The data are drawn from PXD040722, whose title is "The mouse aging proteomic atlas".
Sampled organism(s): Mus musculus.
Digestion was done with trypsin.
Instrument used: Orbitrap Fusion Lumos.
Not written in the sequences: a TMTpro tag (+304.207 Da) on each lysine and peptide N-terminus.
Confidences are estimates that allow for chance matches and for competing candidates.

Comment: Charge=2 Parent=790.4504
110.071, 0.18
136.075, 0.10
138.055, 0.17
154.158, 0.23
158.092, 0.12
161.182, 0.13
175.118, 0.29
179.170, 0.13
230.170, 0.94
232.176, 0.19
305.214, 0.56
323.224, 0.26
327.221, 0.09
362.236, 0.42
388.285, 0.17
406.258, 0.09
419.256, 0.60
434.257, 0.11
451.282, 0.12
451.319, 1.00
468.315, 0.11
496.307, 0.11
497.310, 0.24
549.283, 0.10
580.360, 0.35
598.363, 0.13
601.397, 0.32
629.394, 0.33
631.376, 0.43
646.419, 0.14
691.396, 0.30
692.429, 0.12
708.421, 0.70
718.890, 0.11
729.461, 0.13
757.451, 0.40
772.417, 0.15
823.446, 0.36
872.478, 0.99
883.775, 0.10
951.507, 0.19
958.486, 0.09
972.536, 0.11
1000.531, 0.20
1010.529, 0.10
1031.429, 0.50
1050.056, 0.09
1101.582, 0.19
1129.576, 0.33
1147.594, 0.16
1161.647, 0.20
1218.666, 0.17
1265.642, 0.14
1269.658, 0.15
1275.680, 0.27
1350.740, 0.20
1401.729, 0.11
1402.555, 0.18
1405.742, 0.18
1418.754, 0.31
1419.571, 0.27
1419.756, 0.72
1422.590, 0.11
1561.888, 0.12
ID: GGPLQDQEK
Assignment confidence: confident, 99%
Modified residues: only the fixed ones
Molecular formula: C56[13C]14H116N14[15N]4O22
Intensity explained: 47%
Backbone bonds with an ion: 7 of 8
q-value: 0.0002
From protein: Rho guanine nucleotide exchange factor 28 (Arhgef28, P97433)
Residues: 1415-1423
Taxon: Mus musculus
Neutral mass: 1578.886 Da
Fragment annotation: [(451.319, "y1+"), (580.360, "y2+"), (708.421, "y3+"), (823.446, "y4+"), (951.507, "y5+"), (1161.647, "y7+"), (1218.666, "y8+"), (362.236, "b1+"), (419.256, "b2+"), (629.394, "b4+"), (757.451, "b5+"), (872.478, "b6+"), (1000.531, "b7+"), (1129.576, "b8+"), (691.396, "y3-NH3+"), (601.397, "a4+"), (729.461, "a5+"), (972.536, "a7+"), (1101.582, "a8+"), (305.214, "whole tag")]